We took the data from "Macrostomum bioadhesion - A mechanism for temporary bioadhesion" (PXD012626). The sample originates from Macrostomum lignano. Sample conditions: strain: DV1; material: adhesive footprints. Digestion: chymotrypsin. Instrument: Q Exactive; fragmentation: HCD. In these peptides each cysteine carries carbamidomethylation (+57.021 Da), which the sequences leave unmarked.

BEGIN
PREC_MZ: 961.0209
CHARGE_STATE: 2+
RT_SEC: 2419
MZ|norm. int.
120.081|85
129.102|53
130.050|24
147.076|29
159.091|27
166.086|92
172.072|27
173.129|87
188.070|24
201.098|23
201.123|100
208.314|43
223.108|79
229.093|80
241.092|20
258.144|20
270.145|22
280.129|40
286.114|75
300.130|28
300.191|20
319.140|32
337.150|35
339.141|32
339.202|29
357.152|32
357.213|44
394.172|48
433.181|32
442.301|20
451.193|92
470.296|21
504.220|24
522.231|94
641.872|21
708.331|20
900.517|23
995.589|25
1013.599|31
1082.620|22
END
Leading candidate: SLVGLGGTKSISISVAGGGGGF [0.99]
Mods: none | Chemical formula: C84H141N23O28 | Monoisotopic mass: 1920.0316 Da | Mass error: -2.3 ppm | Matched intensity: 71% | Bond coverage: 14 of 21 | From protein: Keratin, type II cytoskeletal 2 epidermal (KRT2, P35908) | Organism: Homo sapiens | Neutral mass: 1920.027 Da
Fragment matches: 120.081 is Imm-F | 166.086 is y1 | 172.072 is internal-GGG | 173.129 is a2 | 201.123 is b2 | 223.108 is y2 | 229.093 is internal-GGGG | 258.144 is internal-SVA | 280.129 is y3 | 300.191 is b3 | 319.140 is y4-H2O | 337.150 is y4 | 339.202 is b4-H2O | 357.213 is b4 | 394.172 is y5 | 442.301 is a5 | 451.193 is y6 | 470.296 is b5 | 522.231 is y7 | 641.872 is b14-H2O 2+ | 708.331 is y9 | 900.517 is b10 | 995.589 is b11-H2O | 1013.599 is b11 | 1082.620 is b12-H2O